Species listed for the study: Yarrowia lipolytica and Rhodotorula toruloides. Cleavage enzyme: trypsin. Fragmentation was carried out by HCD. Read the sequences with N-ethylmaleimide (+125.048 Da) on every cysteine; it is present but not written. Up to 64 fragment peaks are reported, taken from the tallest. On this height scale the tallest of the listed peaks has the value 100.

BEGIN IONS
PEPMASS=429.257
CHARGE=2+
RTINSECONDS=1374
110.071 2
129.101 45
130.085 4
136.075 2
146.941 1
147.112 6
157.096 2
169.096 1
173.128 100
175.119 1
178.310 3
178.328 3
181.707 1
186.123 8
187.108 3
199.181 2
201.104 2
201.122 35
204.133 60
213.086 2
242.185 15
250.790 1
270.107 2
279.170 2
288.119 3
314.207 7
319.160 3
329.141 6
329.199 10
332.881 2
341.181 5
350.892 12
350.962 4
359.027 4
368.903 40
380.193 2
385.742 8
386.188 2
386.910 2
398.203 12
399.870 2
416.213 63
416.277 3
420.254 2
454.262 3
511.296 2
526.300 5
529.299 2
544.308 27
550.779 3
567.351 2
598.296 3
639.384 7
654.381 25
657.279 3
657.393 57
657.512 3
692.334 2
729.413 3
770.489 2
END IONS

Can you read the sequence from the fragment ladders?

The neutral mass is 856.499 Da for the 2+ precursor at m/z 429.257.

In the y series, reading runs from the C-terminus and begins at water plus a proton (19.018):
y1 147.112: +128.094 = K
y2 204.133: +57.021 = G
y3 319.160: +115.027 = D
y4 416.213: +97.053 = P
y5 544.308: +128.095 = K
y6 657.393: +113.085 = L/I
From: last y ion; to: whole peptide (MH+); difference: 200.11 = a gap that could be L/I + S, or T + V

The b ladder begins at 1.007 (a proton) and is read from the N-terminus:
b2 201.122: +200.115 = a gap that could be L/I + S, or T + V
b3 314.207: +113.085 = L/I
b? 654.381: +340.174 = a gap, not read here
Interval from the last b ion to the full peptide (MH+ less H2O): 185.12 = a gap that could be G + K

Partial sequence: <200.115>LKPDGK. L stands for leucine or isoleucine, which have the same mass.

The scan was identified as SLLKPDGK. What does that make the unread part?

200.115: SL, 200.116 by calculation
Whole peptide: calculated 856.502 Da, measured 856.499.

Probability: 99%
Identified fragments: {"173.13": "a2", "416.21": "y4", "204.13": "y2", "657.39": "y6", "129.10": "y1-H2O", "201.12": "b2", "544.31": "y5", "654.38": "b6", "242.19": "internal LK", "398.20": "y4-H2O", "329.20": "y6++", "186.12": "y2-H2O", "385.74": "y7++", "639.38": "y6-H2O", "314.21": "b3", "147.11": "y1", "526.30": "y5-H2O", "341.18": "internal KPD", "130.09": "y1-NH3", "454.26": "internal LKPD", "319.16": "y3", "187.11": "y2-NH3", "270.11": "internal PDG", "420.25": "p-H2O++", "213.09": "internal PD"}